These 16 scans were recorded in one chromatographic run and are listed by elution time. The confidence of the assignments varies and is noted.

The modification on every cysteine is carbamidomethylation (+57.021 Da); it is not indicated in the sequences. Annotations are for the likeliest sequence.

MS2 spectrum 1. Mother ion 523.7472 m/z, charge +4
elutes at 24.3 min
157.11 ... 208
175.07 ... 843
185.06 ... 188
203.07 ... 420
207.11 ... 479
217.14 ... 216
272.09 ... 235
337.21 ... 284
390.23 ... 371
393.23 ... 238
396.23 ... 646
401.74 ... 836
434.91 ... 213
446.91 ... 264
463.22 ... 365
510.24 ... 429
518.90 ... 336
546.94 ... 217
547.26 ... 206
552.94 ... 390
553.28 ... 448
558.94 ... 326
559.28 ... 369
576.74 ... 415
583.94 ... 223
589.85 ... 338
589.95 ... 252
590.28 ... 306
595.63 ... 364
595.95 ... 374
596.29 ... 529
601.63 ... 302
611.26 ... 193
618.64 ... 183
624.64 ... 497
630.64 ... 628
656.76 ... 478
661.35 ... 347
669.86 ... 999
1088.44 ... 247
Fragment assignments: y5²⁺ 337.21; y6²⁺ 401.74; y9³⁺ 396.23; y13³⁺ 558.94; y14³⁺ 601.63; y15³⁺ 630.64; b2 203.07; y1-H2O 157.11; y6-NH3²⁺ 393.23; b2-H2O 185.06; b3-H2O 272.09; a2 175.07; y13³⁺ M+1 559.28
Peptide: DSSQEEDDIRDERRVSR
Probability correct: 90%

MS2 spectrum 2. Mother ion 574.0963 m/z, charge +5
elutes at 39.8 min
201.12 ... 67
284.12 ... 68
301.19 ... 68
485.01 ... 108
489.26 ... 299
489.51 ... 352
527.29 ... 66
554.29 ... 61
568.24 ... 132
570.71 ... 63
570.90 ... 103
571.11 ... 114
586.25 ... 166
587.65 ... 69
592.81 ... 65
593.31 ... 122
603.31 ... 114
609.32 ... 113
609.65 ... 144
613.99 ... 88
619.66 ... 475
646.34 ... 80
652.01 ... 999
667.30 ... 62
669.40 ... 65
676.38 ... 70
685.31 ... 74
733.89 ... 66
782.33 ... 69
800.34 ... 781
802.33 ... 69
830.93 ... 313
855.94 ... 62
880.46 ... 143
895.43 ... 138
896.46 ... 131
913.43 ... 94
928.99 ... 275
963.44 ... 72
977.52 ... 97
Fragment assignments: y11²⁺ 676.38; y12²⁺ 733.89; y14²⁺ 830.93; y14³⁺ 554.29; y15²⁺ 880.46; y16²⁺ 928.99; y16³⁺ 619.66; y17²⁺ 977.52; y17³⁺ 652.01; b7 586.25; b8 685.31; b9 800.34; b10 913.43; b7-H2O 568.24; b8-H2O 667.30; b9-H2O 782.33; internal LS 201.12; internal PAD 284.12
Peptide: TPADGGSVDLPPVGHDELSRGTRNYKK
Probability correct: 90%

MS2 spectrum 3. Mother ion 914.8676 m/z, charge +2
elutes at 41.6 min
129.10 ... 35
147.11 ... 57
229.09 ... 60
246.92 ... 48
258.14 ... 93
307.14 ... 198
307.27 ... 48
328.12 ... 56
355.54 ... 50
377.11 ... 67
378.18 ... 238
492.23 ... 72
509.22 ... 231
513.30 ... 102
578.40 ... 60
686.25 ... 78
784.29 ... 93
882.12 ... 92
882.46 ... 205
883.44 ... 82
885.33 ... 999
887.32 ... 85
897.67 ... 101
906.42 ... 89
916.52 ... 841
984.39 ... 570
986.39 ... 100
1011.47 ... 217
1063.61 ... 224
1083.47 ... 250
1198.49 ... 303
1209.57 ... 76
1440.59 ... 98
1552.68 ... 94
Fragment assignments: y1 147.11; y2 307.14; y3 378.18; y4 509.22; y6 784.29; y7 885.33; y8 984.39; y9 1083.47; y10 1198.49; y12 1440.59; y1-H2O 129.10; internal NN 229.09; internal TCD 377.11
Peptide: [Carbamyl]-GSSNNQDVVTCDMACK
Probability correct: 99%

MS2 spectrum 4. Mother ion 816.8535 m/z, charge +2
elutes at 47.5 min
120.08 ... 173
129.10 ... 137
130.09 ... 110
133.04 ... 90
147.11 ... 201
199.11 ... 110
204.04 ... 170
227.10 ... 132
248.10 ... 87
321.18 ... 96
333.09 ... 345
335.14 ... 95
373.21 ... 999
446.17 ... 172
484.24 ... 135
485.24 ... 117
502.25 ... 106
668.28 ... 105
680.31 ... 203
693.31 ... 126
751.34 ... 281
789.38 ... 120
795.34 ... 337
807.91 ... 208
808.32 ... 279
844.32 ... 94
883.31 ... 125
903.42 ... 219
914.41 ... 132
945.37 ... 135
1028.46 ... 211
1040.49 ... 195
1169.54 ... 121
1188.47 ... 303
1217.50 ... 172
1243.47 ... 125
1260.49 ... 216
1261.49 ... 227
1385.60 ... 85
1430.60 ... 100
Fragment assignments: y1 147.11; y3 373.21; y4 502.25; y6 789.38; y7 903.42; y8 1040.49; y9 1169.54; y11 1385.60; y11²⁺ 693.31; b2 248.10; b3 335.14; b7 844.32; b8 945.37; b10 1260.49; y1-H2O 129.10; y1-NH3 130.09; y4-H2O 484.24; b4-H2O 446.17; b10-NH3 1243.47; internal EP-CO 199.11; internal EP 227.10; imm(F) 120.08; b10 M+1 1261.49
Peptide: [Carbamyl]-GFSEEHNTWEPEK
Probability correct: 99%

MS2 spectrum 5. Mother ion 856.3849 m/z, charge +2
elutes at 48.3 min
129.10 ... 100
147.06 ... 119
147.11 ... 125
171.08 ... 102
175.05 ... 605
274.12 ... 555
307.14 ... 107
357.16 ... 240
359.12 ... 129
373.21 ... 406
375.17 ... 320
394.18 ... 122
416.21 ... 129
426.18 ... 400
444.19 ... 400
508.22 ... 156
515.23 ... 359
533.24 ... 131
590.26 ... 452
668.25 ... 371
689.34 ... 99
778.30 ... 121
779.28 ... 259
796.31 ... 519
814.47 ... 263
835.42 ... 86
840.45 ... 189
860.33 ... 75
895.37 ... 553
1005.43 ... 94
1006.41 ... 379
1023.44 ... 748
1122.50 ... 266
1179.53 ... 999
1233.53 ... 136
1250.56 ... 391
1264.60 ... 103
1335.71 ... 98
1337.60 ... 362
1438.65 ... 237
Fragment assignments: y1 147.11; y2 307.14; y3 394.18; y4 508.22; y5 668.25; y6 796.31; y7 895.37; y8 1023.44; y9 1122.50; y10 1179.53; y11 1250.56; y12 1337.60; y13 1438.65; b1 175.05; b2 274.12; b3 375.17; b5 533.24; b6 590.26; b7 689.34; y1-H2O 129.10; y6-H2O 778.30; y6-NH3 779.28; y8-H2O 1005.43; y8-NH3 1006.41; y11-NH3 1233.53; b3-H2O 357.16; b4-H2O 444.19; b5-H2O 515.23; a1 147.06
Peptide: [Carbamyl]-MVTSAGVQVQCNSCK
Probability correct: 99%

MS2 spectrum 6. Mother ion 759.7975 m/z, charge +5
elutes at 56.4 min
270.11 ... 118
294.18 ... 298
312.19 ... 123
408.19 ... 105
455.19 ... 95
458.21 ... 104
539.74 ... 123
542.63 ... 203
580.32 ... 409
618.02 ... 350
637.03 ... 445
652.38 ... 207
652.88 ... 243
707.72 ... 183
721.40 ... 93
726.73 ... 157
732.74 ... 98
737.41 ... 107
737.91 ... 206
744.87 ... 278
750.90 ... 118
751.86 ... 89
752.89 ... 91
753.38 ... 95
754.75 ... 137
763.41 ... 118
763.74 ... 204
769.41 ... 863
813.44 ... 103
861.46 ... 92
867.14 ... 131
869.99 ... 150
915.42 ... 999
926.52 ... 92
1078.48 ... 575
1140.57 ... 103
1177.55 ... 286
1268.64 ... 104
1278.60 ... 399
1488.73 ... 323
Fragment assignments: y3 408.19; y7 915.42; y7²⁺ 458.21; y8 1078.48; y8²⁺ 539.74; y9 1177.55; y10 1278.60; y12 1488.73; y12²⁺ 744.87; b13²⁺ 813.44; b13³⁺ 542.63; b14²⁺ 869.99; b14³⁺ 580.32; b15²⁺ 926.52; b15³⁺ 618.02; b16³⁺ 637.03; b18³⁺ 707.72; b19³⁺ 726.73; b20³⁺ 769.41; b14-NH3²⁺ 861.46; internal GPD 270.11; internal PLT-H2O 294.18; internal PLT 312.19
Peptide: RRRGETRQWQTAVIIGPDGQPLTVYPCHICTK at M+1
Probability correct: 90%

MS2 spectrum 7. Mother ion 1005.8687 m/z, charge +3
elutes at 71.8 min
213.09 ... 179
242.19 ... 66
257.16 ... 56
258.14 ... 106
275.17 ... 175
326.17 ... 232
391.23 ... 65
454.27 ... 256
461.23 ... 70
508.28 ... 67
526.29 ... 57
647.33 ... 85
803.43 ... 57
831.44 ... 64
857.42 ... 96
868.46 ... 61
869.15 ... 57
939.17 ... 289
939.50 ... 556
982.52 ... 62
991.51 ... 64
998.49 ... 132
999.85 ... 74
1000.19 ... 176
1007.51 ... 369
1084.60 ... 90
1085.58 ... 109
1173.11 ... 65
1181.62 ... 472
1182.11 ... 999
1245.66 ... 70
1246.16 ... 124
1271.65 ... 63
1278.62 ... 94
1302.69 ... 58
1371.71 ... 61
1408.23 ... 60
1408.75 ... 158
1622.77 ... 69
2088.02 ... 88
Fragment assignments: y2 275.17; y4 461.23; y6 647.33; y8 803.43; y11 1084.60; y19²⁺ 982.52; y23²⁺ 1181.62; y24²⁺ 1245.66; y27²⁺ 1408.23; b5 526.29; y2-H2O 257.16; y2-NH3 258.14; y23-NH3²⁺ 1173.11; b5-H2O 508.28; precursor-H2O³⁺ 999.85; precursor-NH3³⁺ 1000.19; internal PDL 326.17; internal PDLK 454.27; y23²⁺ M+1 1182.11; y24²⁺ M+1 1246.16
Peptide: VTPDLKPTEASSSAFRLMPALGVSVADQK
Probability correct: 90%

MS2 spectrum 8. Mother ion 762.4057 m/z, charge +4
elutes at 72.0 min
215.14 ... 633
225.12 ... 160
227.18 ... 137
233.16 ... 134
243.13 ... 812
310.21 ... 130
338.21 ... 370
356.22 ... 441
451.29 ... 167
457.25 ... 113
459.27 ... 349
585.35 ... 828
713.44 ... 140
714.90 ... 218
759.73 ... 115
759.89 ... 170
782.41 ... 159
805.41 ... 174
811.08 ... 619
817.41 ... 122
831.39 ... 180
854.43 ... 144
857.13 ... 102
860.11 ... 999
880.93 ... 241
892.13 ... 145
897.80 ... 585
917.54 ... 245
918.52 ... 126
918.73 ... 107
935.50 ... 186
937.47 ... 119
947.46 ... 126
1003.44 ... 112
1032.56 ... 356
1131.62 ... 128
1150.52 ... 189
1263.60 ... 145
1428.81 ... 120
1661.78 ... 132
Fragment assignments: y5 585.35; y6 713.44; y8 917.54; y8²⁺ 459.27; y9 1032.56; y10 1131.62; y13 1428.81; y13²⁺ 714.90; y22³⁺ 811.08; y23³⁺ 860.11; y24³⁺ 897.80; y25³⁺ 935.50; b2 243.13; b3 356.22; b2-H2O 225.12; b3-H2O 338.21; b4-H2O 451.29; a2 215.14; internal LI 227.18
Peptide: ELILFSNSDNERSIPSLVDGFKPGQRK
Probability correct: 90%

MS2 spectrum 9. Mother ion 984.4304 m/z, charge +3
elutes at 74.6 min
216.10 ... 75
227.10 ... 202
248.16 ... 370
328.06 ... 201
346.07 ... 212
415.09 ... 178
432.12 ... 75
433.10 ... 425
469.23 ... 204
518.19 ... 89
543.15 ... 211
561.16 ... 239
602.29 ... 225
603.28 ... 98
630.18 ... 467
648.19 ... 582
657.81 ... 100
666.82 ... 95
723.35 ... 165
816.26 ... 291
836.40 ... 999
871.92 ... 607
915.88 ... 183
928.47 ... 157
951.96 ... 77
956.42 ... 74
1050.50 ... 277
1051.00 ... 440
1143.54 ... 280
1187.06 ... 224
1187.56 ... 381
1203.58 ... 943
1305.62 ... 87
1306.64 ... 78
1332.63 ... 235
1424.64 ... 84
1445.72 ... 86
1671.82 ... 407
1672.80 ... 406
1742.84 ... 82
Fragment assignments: y2 248.16; y10 1203.58; y10²⁺ 602.29; y11 1332.63; y11²⁺ 666.82; y12 1445.72; y12²⁺ 723.35; y14 1671.82; y14²⁺ 836.40; y15 1742.84; y15²⁺ 871.92; y16²⁺ 928.47; y18²⁺ 1050.50; y19²⁺ 1143.54; y20²⁺ 1187.06; y11-H2O²⁺ 657.81; b4-H2O 432.12; b5-H2O 561.16; b6-H2O 648.19; internal PE 227.10; internal PEIE 469.23; internal SWED 518.19; y18²⁺ M+1 1051.00; y20²⁺ M+1 1187.56
Peptide: CSDSQ[Deamidated]SWEDIAPEIEPCAENRLDTK
Probability correct: 75%
Next best: CSDSQSWEDIAPEIEPCAENRLDTK at M+1 - 15%

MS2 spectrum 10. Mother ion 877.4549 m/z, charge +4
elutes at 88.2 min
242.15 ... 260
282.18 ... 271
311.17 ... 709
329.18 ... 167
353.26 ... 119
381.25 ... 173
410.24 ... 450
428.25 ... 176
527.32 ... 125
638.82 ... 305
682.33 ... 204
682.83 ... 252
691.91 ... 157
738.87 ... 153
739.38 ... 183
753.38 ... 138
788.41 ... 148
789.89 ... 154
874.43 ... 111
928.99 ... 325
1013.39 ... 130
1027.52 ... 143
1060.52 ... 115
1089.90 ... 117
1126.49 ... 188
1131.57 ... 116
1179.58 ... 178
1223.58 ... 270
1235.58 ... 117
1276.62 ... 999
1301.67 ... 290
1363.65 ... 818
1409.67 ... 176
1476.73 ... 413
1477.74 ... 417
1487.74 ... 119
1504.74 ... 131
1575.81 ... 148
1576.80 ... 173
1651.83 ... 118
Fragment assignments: y10 1179.58; y11 1276.62; y11²⁺ 638.82; y12 1363.65; y12²⁺ 682.33; y13 1476.73; y13²⁺ 738.87; y14 1575.81; y14²⁺ 788.41; y17²⁺ 928.99; b2 242.15; b3 329.18; b4 428.25; b5 527.32; b12 1301.67; b13 1487.74; b15²⁺ 874.43; b3-H2O 311.17; b4-H2O 410.24; internal PAL 282.18; internal PALV 381.25; y12²⁺ M+1 682.83; y13²⁺ M+1 739.38; y13 M+1 1477.74
Peptide: [Carbamyl]-VVSVVSATERTEWYPALVISPSCNDDITVKK
Probability correct: 90%

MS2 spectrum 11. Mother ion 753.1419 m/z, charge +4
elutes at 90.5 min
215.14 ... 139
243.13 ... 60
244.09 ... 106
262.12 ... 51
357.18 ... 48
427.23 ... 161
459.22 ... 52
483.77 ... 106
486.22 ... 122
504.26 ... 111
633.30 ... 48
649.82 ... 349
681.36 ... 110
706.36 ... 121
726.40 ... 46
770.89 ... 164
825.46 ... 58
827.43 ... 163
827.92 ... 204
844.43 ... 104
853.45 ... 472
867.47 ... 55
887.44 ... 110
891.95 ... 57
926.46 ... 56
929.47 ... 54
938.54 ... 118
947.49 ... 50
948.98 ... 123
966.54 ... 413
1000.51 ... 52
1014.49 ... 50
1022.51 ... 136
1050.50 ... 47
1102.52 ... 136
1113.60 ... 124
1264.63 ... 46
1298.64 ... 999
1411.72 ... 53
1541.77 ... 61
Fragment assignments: y6 681.36; y7 844.43; y9 1102.52; y11 1298.64; y11²⁺ 649.82; y12 1411.72; y12²⁺ 706.36; y13²⁺ 770.89; y14²⁺ 827.43; y15²⁺ 891.95; y16²⁺ 948.98; y17²⁺ 1022.51; b9 853.45; b9²⁺ 427.23; b10 966.54; b10²⁺ 483.77; b11 1113.60; a9 825.46; a10 938.54; internal EL-CO 215.14; internal EL 243.13; internal NE 244.09; internal FN 262.12; internal NEL 357.18; internal NELE 486.22; y14²⁺ M+1 827.92
Peptide: GPARSGVEVLFNELEIPVEEYSFGRSK
Probability correct: 90%

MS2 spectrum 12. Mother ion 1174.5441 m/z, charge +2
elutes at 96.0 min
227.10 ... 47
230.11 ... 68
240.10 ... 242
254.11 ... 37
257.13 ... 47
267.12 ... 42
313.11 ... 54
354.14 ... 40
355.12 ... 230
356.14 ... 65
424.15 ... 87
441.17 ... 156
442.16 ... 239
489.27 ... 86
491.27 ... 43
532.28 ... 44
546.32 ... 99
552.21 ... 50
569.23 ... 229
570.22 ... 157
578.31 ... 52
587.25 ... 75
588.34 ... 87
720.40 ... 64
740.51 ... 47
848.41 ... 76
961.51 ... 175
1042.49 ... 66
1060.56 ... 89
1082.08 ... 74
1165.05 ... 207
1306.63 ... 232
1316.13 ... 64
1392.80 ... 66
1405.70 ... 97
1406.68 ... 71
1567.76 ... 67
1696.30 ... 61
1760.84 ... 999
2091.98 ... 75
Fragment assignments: y4 489.27; y5 588.34; y7 848.41; y8 961.51; y9 1060.56; y11 1306.63; y12 1405.70; y15 1760.84; b2 257.13; b5 587.25; b2-NH3 240.10; b3-H2O 354.14; b3-NH3 355.12; b4-H2O 441.17; b4-NH3 442.16; b5-H2O 569.23; b5-NH3 570.22; precursor-H2O²⁺ 1165.05; internal PE 227.10
Peptide: QQDSQPEEVMDVLEMVENVK at M+1
Probability correct: 90%

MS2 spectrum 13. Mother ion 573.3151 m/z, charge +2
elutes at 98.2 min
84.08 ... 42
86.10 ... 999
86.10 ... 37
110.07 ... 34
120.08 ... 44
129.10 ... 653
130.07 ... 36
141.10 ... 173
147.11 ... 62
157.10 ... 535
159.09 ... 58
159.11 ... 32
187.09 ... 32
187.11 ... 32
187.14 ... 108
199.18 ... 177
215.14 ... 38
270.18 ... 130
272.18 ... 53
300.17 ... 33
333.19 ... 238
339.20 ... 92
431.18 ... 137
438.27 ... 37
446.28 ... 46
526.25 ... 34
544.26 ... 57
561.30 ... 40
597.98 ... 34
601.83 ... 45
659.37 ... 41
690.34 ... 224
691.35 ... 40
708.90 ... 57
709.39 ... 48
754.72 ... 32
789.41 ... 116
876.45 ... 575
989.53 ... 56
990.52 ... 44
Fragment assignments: y1 147.11; y2 333.19; y3 446.28; y4 561.30; y5 690.34; y6 789.41; y7 876.45; y8 989.53; b1 157.10; b2 270.18; b3-H2O 339.20; b4-H2O 438.27; a1 129.10; internal SV-CO 159.11; internal SV 187.11; internal LW-CO 272.18; internal LW 300.17; internal SVED 431.18; imm(K-NH3) 84.08; imm(L/I) 86.10; imm(W) 159.09
Peptide: [Carbamyl]-LISVEDLWK
Probability correct: 99%

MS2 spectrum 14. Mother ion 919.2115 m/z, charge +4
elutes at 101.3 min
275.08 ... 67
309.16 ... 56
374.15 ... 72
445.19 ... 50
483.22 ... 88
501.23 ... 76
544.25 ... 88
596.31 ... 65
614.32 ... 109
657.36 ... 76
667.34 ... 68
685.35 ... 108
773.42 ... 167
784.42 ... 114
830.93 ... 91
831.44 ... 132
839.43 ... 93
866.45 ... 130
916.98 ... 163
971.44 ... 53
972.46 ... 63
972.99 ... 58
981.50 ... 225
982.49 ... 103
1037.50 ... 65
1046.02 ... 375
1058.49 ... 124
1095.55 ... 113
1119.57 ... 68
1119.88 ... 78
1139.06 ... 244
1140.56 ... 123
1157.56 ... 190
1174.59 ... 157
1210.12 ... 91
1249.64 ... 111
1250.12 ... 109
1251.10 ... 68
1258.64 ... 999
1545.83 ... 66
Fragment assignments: y12 1545.83; y12²⁺ 773.42; y13²⁺ 830.93; y14²⁺ 866.45; y15²⁺ 916.98; y16²⁺ 981.50; y17²⁺ 1046.02; y18²⁺ 1095.55; y19²⁺ 1139.06; y20²⁺ 1174.59; y21²⁺ 1210.12; y22²⁺ 1258.64; y22³⁺ 839.43; b6 501.23; b7 614.32; b8 685.35; b9 784.42; b11 1058.49; b12 1157.56; y16-NH3²⁺ 972.99; y17-NH3²⁺ 1037.50; y22-H2O²⁺ 1249.64; y22-NH3²⁺ 1250.12; b6-H2O 483.22; b7-H2O 596.31; b8-H2O 667.34; a8 657.36; internal CN 275.08; internal VCN 374.15; internal SVEE 445.19; y13²⁺ M+1 831.44
Peptide: SAGDLGIAVCNVPAASVEETADSTLCHILNLYRR at M+1
Probability correct: 90%

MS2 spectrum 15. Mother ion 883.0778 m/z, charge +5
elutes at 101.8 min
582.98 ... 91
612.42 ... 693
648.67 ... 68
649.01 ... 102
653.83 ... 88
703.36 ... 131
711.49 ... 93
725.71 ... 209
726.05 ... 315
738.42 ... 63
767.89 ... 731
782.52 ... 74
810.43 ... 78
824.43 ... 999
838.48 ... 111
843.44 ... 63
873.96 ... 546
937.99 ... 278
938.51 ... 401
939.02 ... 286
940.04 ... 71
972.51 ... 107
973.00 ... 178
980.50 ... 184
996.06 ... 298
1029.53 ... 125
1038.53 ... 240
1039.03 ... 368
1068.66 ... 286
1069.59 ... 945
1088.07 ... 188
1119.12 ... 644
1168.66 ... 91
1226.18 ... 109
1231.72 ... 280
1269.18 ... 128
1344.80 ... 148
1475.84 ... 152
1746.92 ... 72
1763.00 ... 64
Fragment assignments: y5 612.42; y6 711.49; y7 782.52; y10 1068.66; y11 1231.72; y12 1344.80; y13 1475.84; y13²⁺ 738.42; y15²⁺ 838.48; y16 1763.00; y18²⁺ 996.06; y19²⁺ 1069.59; y20²⁺ 1119.12; y21²⁺ 1168.66; b7 843.44; b8 980.50; b11²⁺ 653.83; b12²⁺ 703.36; b13²⁺ 767.89; b14²⁺ 824.43; b15 1746.92; b15²⁺ 873.96; b15³⁺ 582.98; b16²⁺ 937.99; b18²⁺ 1038.53; b19²⁺ 1088.07; b19³⁺ 725.71; b17-H2O²⁺ 972.51; b17-NH3²⁺ 973.00; b18-H2O²⁺ 1029.53; b19³⁺ M+1 726.05; b18²⁺ M+1 1039.03
Peptide: LSTQHLYHPTQVEIVQSNVVFDISSLMLYGTQAVPVRLK
Probability correct: 99%

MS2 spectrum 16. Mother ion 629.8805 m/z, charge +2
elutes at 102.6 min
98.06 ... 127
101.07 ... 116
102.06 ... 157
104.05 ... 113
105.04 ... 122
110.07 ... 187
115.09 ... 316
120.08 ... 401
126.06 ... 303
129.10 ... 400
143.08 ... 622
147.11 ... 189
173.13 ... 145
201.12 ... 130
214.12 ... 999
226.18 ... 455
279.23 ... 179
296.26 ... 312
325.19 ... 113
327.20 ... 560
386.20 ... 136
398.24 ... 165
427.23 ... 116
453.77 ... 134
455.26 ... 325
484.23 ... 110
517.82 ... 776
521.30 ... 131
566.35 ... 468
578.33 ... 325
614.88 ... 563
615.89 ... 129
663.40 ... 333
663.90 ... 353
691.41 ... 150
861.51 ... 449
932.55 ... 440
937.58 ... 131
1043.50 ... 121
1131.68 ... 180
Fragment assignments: y1 147.11; y5 521.30; y6 578.33; y7 691.41; y9 861.51; y10 932.55; b1 143.08; b2 214.12; b3 327.20; b4 398.24; b5 455.26; y1-H2O 129.10; a1 115.09; imm(F) 120.08
Peptide: [Carbamyl]-VALAGLLGFGLGK
Probability correct: 99%

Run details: Sample from Homo sapiens. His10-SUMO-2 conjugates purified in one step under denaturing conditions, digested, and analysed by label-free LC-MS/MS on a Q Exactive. Recorded for this sample: strain: U2OS; treatment: untreated; time: 0 h; extract: His10-SUMO-2 conjugate purification (denaturing). Enzymatic digestion was performed using trypsin. The peptide ions were fragmented by HCD.